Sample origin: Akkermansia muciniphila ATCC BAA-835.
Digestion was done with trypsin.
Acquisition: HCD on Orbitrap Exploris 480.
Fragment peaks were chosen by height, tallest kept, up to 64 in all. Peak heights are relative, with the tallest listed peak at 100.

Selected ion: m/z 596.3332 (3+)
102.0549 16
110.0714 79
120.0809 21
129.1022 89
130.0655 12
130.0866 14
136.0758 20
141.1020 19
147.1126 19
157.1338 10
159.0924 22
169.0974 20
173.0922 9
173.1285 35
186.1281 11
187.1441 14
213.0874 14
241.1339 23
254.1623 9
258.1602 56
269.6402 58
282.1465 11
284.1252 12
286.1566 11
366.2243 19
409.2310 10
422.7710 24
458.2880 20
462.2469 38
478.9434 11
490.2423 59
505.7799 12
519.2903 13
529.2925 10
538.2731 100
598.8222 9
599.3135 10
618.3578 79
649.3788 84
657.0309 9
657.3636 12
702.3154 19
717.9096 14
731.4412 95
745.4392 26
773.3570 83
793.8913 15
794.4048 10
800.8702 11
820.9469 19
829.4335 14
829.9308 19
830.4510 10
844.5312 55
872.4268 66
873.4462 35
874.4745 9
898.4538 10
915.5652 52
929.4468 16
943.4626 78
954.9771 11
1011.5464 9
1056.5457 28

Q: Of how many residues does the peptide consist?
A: It contains 17 residues.

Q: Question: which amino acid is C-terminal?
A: Lysine (K).

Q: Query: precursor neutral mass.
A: First m/z − 1.00728, then × 3: 1785.978 Da.

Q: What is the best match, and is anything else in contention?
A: [Gln->pyro-Glu]-QVAAHPDAVALIVRSEK
Estimated probability: 99%

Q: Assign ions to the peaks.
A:
  731.4412 y6
  129.1022 y1-H2O
  649.3788 y12++
  773.3570 b8
  110.0714 immonium H
  618.3578 y5
  943.4626 b10
  872.4268 b9
  490.2423 b5
  844.5312 y7
  915.5652 y8
  462.2469 a5
  1056.5457 b11
  422.7710 y7++
  458.2880 y8++
  147.1126 y1
  366.2243 y6++
  820.9469 b16++
  702.3154 b7
  102.0549 immonium E
  213.0874 internal PD
  717.9096 y13++
  130.0866 y1-NH3
  519.2903 y4
  284.1252 internal PDA
  130.0655 y2-NH3++
  282.1465 b3
  173.0922 y3-H2O++

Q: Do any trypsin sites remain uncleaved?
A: 1: after R14.

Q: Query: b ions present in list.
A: b3, b5, b7, b8, b9, b10, b11 and b16.

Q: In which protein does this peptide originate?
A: D-3-phosphoglycerate dehydrogenase (Amuc_0705, B2UQ07), residues 36 to 52.